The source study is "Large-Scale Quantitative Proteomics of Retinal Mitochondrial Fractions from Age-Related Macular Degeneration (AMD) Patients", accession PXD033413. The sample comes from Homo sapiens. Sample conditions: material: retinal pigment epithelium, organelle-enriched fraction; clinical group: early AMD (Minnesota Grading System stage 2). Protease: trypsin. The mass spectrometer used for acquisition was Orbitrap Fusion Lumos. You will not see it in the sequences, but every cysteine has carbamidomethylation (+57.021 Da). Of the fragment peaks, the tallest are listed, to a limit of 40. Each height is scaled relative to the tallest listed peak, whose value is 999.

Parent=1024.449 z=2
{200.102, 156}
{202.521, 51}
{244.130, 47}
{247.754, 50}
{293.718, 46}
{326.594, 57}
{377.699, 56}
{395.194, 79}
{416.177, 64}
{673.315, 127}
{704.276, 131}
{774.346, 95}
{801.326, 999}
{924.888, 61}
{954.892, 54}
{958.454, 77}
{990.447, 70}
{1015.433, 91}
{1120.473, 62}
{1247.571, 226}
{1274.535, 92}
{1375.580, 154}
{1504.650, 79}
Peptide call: AQTDKETSEEKPPAEGSED, 0.90
Theoretical neutral mass: 2046.8866 Da; Intensity explained: 81%; Protein's organism: Homo sapiens; Specificity: one end was not made by the enzyme; Residues whose order the peaks leave open: A1-Q2, T3-D4, S8-E9, E10-K11, P13-D19
Peak annotations:
801.326,y8
1247.571,b11
200.102,b2
1375.580,y13
704.276,y7
673.315,b6
1274.535,y12
1015.433,prec-H2O(2+)
1504.650,y14
395.194,int. PPAE
990.447,b9
416.177,b4
924.888,y17(2+)
244.130,int. DK